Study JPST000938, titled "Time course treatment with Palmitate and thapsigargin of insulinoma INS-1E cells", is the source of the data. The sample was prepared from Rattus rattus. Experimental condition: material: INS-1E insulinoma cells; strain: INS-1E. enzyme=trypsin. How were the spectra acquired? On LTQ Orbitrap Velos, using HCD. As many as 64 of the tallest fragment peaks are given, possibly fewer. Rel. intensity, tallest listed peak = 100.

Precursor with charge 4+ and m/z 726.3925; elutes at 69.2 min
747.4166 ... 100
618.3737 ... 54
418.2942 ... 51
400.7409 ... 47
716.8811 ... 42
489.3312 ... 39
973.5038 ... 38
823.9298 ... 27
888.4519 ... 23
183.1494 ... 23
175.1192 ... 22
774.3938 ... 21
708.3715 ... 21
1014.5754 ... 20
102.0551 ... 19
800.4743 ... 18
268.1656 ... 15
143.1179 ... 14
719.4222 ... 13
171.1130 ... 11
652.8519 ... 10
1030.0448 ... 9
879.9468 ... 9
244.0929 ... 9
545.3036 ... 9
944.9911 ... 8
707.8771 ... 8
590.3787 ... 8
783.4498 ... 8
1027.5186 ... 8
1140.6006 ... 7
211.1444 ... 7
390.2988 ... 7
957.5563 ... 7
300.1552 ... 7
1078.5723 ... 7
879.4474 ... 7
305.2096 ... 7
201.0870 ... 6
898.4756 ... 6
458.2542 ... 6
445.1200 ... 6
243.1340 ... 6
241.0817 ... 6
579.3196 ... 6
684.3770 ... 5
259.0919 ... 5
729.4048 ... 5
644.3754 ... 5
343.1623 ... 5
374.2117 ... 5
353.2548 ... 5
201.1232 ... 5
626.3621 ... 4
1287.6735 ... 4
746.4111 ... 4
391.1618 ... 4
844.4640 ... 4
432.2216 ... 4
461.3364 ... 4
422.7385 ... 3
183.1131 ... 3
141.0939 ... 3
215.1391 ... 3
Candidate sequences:
  [iTRAQ8plex]-LAEEPLGLEVDQFLEDVRLQER [99%]
PTMs: an iTRAQ 8-plex tag on the N-terminus | Chemical formula: C121[13C]7H208N33[15N]O42 | Cleavages seen: 18 of 21 | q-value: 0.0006 | Neutral mass: 2901.541 Da
What each peak is: 102.0551 [Imm-E], 143.1179 [internal-LG-CO], 171.1130 [internal-LG], 175.1192 [y1], 183.1494 [internal-PL-CO], 201.0870 [internal-AE], 211.1444 [internal-PL], 215.1391 [internal-LE-CO], 241.0817 [internal-EE-H2O], 243.1340 [internal-LE], 244.0929 [internal-DQ], 259.0919 [internal-EE], 268.1656 [internal-PLG], 300.1552 [internal-GLE], 305.2096 [intact tag], 343.1623 [internal-VDQ], 390.2988 [a1], 391.1618 [internal-DQF], 400.7409 [y6++], 418.2942 [b1], 432.2216 [y3], 458.2542 [y7++], 461.3364 [a2], 489.3312 [b2], 545.3036 [y4], 579.3196 [y9++], 590.3787 [a3], 618.3737 [b3], 652.8519 [y10++], 684.3770 [y5-NH3], 707.8771 [y11-H2O++], 708.3715 [y11-NH3++], 716.8811 [y11++], 719.4222 [a4], 729.4048 [b4-H2O], 747.4166 [b4], 774.3938 [y12++], 783.4498 [y6-NH3], 800.4743 [y6], 823.9298 [y13++], 844.4640 [b5], 879.4474 [y14-H2O++], 879.9468 [y14-H2O++ M+1], 888.4519 [y14++], 898.4756 [y7-NH3], 944.9911 [y15++], 957.5563 [b6], 973.5038 [y16++], 1014.5754 [b7], 1027.5186 [y8-NH3], 1030.0448 [y17++], 1078.5723 [y18++], 1140.6006 [y9-NH3], 1287.6735 [y10-NH3]